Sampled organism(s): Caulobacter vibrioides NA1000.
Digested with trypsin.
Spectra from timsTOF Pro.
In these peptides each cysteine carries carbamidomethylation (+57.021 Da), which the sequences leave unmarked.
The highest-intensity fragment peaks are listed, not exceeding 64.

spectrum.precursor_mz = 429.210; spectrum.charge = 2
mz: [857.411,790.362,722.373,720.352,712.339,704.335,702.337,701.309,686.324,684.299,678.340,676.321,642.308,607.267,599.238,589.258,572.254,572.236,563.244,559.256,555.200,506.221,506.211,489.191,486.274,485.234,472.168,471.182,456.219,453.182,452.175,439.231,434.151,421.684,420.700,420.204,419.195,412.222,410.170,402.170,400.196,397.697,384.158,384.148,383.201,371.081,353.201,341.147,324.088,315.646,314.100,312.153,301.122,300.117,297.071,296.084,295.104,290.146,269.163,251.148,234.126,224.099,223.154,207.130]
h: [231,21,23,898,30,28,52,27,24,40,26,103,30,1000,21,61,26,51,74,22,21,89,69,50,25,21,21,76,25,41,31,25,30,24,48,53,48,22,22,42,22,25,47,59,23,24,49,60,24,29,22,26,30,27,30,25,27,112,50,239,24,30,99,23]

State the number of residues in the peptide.
A total of 7 residues.

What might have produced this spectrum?
HLTSEDR
Estimated confidence: 0.99
Runners-up: none in contention

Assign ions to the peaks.
223.154 a2
251.148 b2
290.146 y2
420.204 precursor-H2O 2+
420.700 precursor-NH3 2+
439.231 b4
489.191 y4-NH3
506.221 y4
589.258 y5-H2O
607.267 y5
702.337 y6-H2O
720.352 y6
857.411 precursor